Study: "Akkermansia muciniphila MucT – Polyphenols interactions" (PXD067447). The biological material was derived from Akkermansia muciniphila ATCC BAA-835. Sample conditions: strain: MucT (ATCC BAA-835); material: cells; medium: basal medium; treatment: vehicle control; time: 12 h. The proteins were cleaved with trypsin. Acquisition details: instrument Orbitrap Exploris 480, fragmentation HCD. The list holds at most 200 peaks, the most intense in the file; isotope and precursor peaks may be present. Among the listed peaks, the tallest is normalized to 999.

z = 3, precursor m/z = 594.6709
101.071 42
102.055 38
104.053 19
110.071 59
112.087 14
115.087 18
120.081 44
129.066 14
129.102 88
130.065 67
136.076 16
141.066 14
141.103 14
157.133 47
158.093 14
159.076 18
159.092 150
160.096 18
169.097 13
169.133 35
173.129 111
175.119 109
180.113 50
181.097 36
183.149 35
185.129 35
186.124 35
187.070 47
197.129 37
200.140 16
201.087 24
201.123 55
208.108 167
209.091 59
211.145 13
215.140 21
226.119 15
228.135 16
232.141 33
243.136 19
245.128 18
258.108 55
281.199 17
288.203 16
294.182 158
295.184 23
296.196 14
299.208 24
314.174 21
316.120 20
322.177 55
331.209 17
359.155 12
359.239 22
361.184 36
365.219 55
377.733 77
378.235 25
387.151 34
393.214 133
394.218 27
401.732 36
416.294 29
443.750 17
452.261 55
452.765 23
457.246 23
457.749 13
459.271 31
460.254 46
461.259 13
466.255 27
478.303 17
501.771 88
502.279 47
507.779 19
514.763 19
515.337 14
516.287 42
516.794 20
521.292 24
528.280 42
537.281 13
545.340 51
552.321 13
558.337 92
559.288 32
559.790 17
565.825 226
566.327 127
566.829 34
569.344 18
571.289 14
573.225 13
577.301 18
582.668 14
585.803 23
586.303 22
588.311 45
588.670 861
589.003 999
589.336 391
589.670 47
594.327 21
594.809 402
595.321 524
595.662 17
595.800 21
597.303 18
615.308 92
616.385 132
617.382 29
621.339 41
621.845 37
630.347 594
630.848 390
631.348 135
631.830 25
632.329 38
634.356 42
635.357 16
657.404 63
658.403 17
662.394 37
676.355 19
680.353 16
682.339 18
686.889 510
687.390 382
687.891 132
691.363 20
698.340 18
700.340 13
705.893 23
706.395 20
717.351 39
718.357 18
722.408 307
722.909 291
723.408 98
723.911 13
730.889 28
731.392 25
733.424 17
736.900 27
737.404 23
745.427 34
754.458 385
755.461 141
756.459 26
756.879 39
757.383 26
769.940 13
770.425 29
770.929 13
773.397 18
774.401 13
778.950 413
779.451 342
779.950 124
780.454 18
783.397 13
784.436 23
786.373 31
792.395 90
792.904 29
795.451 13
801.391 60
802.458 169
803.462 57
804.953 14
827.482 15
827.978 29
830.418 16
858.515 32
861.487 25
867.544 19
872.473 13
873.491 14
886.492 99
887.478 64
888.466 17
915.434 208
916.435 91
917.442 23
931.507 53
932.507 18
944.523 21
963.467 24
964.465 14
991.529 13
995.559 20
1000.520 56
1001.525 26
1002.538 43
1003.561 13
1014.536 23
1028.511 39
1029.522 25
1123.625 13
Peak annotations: 101.071 a1, 102.055 immonium E, 112.087 immonium R-NH3, 120.081 immonium F, 157.133 int(LA-CO), 158.093 y1-NH3, 175.119 y1, 183.149 int(PL-CO), 185.129 int(LA), 200.140 int(VQ-CO), 208.108 b2-H2O, 209.091 b2-NH3, 211.145 int(PL), 215.140 int(IE-CO), 226.119 b2, 228.135 int(VQ), 243.136 int(IE), 314.174 int(AIE), 322.177 b3-NH3, 393.214 b4-NH3, 394.218 b4-NH3 M+1, 443.750 y7-NH3^2+, 452.261 y7^2+, 452.765 y7^2+ M+1, 507.779 y8-NH3^2+, 516.287 y8^2+, 516.794 y8^2+ M+1, 537.281 y4, 565.825 y9^2+, 566.327 y9^2+ M+1, 566.829 y9^2+ M+2, 588.670 prec-H2O^3+, 589.003 prec-H2O^3+ M+1, 589.336 prec-H2O^3+ M+2, 589.670 prec-H2O^3+ M+3, 621.339 y10-H2O^2+, 621.845 y10-H2O^2+ M+1, 630.347 y10^2+, 630.848 y10^2+ M+1, 631.348 y10^2+ M+2, 634.356 b6-H2O, 635.357 b6-H2O M+1, 676.355 y5-NH3, 686.889 y11^2+, 687.390 y11^2+ M+1, 687.891 y11^2+ M+2, 722.408 y12^2+, 722.909 y12^2+ M+1, 723.408 y12^2+ M+2, 723.911 y12^2+ M+3, 733.424 b7-H2O, 769.940 y13-H2O^2+, 778.950 y13^2+, 779.451 y13^2+ M+1, 779.950 y13^2+ M+2, 780.454 y13^2+ M+3, 795.451 b14-H2O^2+, 827.482 y14^2+, 827.978 y14^2+ M+1, 861.487 b8-H2O, 886.492 y7-NH3
Peptide call: QPLAIEVQPLRQFSR - very strong
Elemental formula: C80H132N24O22; Calculated monoisotopic mass: 1780.9948 Da; Explained intensity: 56%; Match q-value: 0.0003; Measured neutral mass: 1780.991 Da; Residues whose order the peaks leave open: P9-R11, Q12-S14
Probably mixed in: GKLPTGPINHMDPLWEQVEGR (4+), giving 186.124 b2, 232.141 y2, 299.208 b3, 361.184 y3, 460.254 y4, 588.311 y5, 717.351 y6